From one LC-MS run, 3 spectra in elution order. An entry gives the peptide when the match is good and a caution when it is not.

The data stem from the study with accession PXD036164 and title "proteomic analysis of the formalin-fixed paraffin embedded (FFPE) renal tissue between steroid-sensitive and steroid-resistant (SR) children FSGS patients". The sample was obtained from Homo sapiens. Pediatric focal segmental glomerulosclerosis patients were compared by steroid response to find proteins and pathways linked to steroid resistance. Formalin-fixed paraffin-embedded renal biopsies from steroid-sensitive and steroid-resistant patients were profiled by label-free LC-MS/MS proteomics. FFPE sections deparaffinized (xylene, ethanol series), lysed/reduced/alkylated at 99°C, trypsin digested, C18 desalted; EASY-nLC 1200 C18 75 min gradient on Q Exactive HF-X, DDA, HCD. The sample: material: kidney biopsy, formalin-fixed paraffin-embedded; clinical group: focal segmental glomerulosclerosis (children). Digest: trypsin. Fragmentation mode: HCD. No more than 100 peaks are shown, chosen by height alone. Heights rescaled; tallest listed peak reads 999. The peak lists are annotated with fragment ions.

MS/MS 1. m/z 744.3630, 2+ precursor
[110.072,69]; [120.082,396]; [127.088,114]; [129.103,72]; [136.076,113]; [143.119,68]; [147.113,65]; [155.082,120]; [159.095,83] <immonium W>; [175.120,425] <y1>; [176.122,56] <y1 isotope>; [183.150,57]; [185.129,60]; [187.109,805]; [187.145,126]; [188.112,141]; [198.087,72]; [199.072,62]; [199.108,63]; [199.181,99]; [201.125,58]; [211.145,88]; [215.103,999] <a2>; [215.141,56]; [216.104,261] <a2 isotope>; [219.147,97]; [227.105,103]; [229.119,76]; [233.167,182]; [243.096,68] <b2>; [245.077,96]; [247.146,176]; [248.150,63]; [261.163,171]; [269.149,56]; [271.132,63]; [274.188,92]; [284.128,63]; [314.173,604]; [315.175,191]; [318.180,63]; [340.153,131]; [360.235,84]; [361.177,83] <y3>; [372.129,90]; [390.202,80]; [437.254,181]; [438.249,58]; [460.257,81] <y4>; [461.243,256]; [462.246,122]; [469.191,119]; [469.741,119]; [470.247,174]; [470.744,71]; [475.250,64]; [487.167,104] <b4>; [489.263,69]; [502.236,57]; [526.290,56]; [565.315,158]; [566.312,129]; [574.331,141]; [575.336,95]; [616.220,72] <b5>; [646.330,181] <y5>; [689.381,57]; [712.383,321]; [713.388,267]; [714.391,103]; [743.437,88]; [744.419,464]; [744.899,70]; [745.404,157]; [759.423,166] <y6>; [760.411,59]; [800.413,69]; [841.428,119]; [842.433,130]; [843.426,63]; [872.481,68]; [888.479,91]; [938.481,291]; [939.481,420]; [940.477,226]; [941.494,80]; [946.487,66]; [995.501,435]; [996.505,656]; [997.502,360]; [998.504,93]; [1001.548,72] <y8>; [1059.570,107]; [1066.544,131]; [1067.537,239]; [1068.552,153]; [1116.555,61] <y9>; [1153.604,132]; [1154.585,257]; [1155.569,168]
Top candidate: [+27.9949]-DVEDEILWVGER
Match probability: 0.60

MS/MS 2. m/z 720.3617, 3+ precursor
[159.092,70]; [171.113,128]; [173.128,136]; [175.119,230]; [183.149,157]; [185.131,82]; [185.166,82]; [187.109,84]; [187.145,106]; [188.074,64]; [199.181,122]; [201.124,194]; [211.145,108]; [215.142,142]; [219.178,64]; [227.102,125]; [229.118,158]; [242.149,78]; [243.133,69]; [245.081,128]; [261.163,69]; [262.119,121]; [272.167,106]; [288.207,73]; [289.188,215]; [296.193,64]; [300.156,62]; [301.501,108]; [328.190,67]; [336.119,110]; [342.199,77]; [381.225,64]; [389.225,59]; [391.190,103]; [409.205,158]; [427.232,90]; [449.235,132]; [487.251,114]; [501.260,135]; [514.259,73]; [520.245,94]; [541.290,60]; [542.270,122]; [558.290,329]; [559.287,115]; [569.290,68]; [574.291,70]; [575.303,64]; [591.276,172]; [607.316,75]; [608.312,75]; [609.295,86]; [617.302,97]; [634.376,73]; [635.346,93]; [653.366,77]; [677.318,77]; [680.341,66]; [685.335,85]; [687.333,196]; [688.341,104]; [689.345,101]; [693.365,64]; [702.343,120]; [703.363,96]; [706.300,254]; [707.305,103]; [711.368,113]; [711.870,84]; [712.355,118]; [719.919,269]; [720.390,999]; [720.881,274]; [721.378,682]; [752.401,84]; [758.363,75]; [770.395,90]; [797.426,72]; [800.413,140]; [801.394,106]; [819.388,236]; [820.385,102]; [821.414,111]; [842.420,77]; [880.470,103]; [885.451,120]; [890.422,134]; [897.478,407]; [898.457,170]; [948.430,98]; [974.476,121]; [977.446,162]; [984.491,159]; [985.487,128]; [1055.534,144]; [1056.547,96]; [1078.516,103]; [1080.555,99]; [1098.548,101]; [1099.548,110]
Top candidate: no peptide assigned

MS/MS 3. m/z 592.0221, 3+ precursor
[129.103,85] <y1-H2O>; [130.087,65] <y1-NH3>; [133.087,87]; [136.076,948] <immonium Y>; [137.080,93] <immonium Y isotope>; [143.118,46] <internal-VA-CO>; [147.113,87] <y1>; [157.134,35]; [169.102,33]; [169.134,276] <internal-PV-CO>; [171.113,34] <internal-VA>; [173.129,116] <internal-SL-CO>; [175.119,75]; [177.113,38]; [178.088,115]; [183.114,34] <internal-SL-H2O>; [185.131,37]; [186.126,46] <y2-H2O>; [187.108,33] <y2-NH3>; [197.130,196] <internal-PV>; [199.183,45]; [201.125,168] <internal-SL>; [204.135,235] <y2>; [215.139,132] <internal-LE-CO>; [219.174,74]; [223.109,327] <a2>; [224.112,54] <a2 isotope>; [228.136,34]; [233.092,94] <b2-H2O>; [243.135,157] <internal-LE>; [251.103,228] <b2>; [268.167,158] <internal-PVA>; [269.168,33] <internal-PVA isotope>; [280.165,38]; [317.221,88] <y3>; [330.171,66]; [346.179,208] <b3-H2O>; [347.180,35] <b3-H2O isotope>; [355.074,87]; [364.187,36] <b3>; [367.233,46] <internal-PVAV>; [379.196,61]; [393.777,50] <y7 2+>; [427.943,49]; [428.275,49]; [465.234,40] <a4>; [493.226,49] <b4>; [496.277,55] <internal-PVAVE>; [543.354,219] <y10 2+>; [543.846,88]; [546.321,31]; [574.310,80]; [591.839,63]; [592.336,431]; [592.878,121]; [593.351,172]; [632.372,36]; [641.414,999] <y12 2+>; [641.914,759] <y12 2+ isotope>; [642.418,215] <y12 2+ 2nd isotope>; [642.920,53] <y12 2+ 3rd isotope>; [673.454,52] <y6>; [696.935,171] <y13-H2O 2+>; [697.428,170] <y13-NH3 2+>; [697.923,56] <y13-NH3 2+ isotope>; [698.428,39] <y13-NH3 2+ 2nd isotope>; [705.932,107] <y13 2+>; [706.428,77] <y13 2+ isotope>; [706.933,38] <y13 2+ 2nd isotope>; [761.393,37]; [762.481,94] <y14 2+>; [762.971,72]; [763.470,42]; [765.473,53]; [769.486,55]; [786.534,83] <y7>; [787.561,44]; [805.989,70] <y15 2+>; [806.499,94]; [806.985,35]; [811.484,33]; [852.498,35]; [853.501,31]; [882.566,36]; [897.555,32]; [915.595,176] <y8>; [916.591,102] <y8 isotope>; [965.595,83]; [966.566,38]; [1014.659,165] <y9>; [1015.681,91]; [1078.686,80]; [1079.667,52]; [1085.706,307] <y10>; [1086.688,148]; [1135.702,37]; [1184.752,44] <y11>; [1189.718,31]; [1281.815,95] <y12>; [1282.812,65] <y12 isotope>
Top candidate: YSLEPVAVELK[+28.0313]SLLGK
Match probability: 0.90
Mods: dimethylation on K11
Formula: C83H140N18O24
Calculated mass: 1773.0288 Da
Intensity explained: 73%